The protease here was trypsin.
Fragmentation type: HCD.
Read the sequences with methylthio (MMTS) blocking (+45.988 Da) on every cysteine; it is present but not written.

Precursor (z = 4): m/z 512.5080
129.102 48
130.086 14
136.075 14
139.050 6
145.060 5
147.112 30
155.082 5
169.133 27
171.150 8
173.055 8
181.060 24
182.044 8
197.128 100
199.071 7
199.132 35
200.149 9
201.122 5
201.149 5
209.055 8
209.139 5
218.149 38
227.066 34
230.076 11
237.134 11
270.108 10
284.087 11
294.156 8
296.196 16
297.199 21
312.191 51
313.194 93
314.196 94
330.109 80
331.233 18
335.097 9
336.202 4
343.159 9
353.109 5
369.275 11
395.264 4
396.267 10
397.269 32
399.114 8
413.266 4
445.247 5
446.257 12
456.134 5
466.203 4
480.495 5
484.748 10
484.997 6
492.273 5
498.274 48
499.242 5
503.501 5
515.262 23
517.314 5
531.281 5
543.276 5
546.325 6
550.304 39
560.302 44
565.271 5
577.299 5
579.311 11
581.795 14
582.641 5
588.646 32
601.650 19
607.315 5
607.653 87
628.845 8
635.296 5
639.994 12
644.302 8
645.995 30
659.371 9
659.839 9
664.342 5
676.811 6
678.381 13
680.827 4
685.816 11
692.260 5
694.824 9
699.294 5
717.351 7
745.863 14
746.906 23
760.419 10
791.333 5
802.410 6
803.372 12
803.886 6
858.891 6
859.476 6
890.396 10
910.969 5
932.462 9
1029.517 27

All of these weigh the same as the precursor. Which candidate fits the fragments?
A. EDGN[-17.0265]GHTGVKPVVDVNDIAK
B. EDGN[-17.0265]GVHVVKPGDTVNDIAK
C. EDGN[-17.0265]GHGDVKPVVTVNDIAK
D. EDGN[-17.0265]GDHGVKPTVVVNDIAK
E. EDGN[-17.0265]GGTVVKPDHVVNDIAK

The answer is B.

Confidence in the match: good
Interpreted peaks:
ion	m/z
y14+++	498.274
y1-H2O	129.102
y5	560.302
y16+++	550.304
y2	218.149
b2-H2O	227.066
y1	147.112
y10	1029.517
y14++	746.906
y10++	515.262
y18+++	601.650
y3	331.233
y1-NH3	130.086
y13++	678.381
y4	446.257
y19+++	639.994
b14-H2O++	685.816
b3-H2O	284.087
y11++	579.311
internal-PGD	270.108
b9	890.396
y7	760.419
y9	932.462
y6	659.371
b14++	694.824
internal-NDI	343.159
y12++	628.845
internal-GVH	294.156
b4	399.114
b13++	644.302
b17++	858.891
b13-H2O++	635.296
y17+++	582.641
b8	791.333
b5	456.134
y2-NH3	201.122
y5-NH3	543.276
b7	692.260
internal-VHV	336.202